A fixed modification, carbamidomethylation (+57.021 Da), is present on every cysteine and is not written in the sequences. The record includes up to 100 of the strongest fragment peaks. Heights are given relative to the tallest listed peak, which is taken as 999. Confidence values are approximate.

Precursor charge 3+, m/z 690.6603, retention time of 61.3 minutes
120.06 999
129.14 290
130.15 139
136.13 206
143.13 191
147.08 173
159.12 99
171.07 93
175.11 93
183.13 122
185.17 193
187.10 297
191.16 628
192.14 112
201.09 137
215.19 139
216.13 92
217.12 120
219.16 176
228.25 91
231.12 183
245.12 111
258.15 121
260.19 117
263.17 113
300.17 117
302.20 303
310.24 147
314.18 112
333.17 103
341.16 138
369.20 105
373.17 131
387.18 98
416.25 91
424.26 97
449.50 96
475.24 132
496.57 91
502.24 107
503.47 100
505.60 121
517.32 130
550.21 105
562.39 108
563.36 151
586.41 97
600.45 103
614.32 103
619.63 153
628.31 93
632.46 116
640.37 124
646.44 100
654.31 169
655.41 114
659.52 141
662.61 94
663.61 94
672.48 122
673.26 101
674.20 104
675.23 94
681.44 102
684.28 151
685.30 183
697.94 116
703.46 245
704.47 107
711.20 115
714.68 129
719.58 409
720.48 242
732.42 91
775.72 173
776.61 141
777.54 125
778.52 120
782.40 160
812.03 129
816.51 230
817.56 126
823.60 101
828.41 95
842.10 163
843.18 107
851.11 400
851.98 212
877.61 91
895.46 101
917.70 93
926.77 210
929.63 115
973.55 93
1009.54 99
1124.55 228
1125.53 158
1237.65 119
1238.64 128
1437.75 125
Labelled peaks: Imm-F 120.06; a2 191.16; y12++ 719.58; y1-H2O 129.14; y9 1124.55; Imm-Y 136.13; b2 219.16; y1 147.08; y5 654.31; y6 782.40; y9 iso1 1125.53; y10++ 619.63; y2 310.24; b2-H2O 201.09; y12 1437.75; y10 1237.65; b5-H2O 502.24; y7 895.46; y8 1009.54; y3 424.26
Possible peptides: {"AFDDAIAELDNLKDDNYK": 0.99}
Mods: none; Chemical formula: C90H136N22O34; Calculated mass: 2068.9589 Da; Precursor error: +0.1 ppm; Cleavages seen: 11 of 17; Source protein: 14-3-3 domain-containing protein (A0A913Y920); Position in protein: 203-220; Organism: Exaiptasia diaphana; Precursor neutral mass: 2068.959 Da; Order not fixed by the main ion series: A1-F2, D3-I6, A7-E8

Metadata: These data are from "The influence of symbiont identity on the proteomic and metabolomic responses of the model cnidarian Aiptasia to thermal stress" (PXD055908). The sample was prepared from Exaiptasia diaphana. The study asks how the identity of the dinoflagellate symbiont (native Breviolum minutum versus non-native Symbiodinium microadriaticum or Durusdinium trenchii) shapes the host proteome and metabolome response of the anemone Aiptasia to heat stress. Inoculated anemones were kept at control temperature or ramped to 32 °C, with 5 replicate jars per symbiont and temperature, and the host fraction was analysed. Cleavage enzyme: trypsin. Fragmentation by HCD; spectra measured on Orbitrap Fusion Lumos. Fragment tolerance: 0.5 m/z.